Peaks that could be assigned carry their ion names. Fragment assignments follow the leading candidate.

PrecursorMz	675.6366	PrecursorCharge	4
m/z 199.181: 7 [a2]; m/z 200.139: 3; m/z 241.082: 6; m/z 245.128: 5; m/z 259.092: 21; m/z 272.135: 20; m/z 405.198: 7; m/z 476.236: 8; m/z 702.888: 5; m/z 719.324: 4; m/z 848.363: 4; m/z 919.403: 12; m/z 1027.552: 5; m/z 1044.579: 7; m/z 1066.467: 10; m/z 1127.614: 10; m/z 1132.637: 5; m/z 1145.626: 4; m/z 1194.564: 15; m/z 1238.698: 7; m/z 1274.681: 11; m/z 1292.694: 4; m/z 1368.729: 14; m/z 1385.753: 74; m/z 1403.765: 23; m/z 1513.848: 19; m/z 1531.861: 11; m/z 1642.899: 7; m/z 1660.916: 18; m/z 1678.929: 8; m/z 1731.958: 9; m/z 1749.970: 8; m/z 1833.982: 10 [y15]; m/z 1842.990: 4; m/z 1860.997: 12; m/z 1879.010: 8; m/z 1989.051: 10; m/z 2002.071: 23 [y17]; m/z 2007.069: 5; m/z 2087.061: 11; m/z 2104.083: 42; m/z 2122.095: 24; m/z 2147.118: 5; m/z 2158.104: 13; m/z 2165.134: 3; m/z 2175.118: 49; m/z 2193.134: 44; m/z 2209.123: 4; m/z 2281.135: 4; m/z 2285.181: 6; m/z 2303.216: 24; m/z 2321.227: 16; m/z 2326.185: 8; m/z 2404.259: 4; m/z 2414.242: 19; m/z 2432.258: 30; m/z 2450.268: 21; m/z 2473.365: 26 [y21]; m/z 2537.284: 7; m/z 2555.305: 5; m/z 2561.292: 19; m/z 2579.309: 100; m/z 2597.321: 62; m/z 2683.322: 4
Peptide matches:
- LIPFVKPAPIEQEPSKKQKKQHE (0.60)

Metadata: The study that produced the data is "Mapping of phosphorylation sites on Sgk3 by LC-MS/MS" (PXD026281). Organism of origin: Homo sapiens. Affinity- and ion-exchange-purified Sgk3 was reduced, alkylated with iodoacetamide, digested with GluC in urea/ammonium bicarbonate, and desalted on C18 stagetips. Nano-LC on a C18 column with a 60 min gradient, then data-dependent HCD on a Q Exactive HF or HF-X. The sample: strain: HEK 293T cells (expression host); material: purified recombinant Sgk3 protein; extract: GluC digest. Digestion protease: Glu-C. Fragment peaks have been charge-reduced to 1+ wherever their charge could be determined.